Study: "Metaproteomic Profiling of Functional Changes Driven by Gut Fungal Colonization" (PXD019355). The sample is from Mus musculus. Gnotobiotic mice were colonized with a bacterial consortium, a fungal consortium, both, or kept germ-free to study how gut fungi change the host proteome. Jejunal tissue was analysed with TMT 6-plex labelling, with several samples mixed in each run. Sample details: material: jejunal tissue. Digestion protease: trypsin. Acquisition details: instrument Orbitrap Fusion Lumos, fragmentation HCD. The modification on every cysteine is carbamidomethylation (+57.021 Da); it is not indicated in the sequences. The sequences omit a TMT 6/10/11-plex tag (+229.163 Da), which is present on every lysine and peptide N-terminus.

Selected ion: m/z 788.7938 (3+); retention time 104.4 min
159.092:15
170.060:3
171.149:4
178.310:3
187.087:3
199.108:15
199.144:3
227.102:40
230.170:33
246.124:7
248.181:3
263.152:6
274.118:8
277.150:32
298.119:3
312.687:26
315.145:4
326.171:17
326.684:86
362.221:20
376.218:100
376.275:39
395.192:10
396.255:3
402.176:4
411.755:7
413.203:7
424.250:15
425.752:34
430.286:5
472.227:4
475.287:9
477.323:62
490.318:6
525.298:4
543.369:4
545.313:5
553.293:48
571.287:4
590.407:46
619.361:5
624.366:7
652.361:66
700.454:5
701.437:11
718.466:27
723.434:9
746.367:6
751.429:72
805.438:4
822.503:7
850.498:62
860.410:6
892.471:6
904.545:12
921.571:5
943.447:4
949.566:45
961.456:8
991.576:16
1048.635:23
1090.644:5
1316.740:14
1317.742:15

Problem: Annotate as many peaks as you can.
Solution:
y1: 376.275
y2: 477.323
y3: 590.407
y4: 718.466
y5: 904.545
y6: 991.576
y7: 1090.644
y9: 1316.740
b2: 424.250
b3: 553.293
b3^2: 277.150
b4: 652.361
b4^2: 326.684
b5: 751.429
b5^2: 376.218
b6: 850.498
b6^2: 425.752
b7: 949.566
b7^2: 475.287
b8: 1048.635
y4-H2O: 700.454
y4-NH3: 701.437
a2: 396.255
a3: 525.298
a4: 624.366
a5: 723.434
a6: 822.503
a7: 921.571
internal-VV-CO: 171.149
internal-PE-CO: 199.108
internal-VV: 199.144
internal-PE: 227.102
internal-SW-CO: 246.124
internal-SW: 274.118
internal-WQ: 315.145
internal-VPE: 326.171
internal-SWQ: 402.176
internal-PEVS: 413.203
imm(W): 159.092
cleaved tag: 230.170
y9 13C: 1317.742

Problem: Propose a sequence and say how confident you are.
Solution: GHEVVVVVPEVSWQLTK
Match probability: 0.99